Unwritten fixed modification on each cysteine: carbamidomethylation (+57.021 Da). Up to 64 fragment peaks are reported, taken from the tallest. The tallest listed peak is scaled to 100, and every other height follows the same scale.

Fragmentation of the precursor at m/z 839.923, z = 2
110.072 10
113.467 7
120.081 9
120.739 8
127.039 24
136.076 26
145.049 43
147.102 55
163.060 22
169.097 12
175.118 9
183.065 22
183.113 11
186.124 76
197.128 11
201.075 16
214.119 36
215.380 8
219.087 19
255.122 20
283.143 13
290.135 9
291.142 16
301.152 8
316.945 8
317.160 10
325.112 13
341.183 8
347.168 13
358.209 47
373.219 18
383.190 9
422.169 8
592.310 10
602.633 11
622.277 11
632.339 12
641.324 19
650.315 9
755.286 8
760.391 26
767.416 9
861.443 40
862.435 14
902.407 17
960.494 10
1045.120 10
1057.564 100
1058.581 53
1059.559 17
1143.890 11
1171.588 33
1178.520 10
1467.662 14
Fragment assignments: 175.12: y1, 373.22: y3, 632.34: y6, 760.39: y8, 861.44: y9, 960.49: y10, 1057.56: y11, 1171.59: y12, 622.28: b6, 183.11: b2-18, 301.15: internal-TGAA, 422.17: internal-SGYN, 136.08: immonium Y
Candidates, best first:
* LSSGYNPVTGAASTPTR (confident, 99%)
Chemical formula: C71H115N21O26
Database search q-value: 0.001

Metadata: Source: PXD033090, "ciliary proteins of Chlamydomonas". The biological material was derived from Chlamydomonas reinhardtii. The sample: strain: 21gr (CC-1690, mt+); genotype: wild type; material: cilia. The digesting enzyme was trypsin. Note that the data were acquired on Q Exactive HF with HCD fragmentation.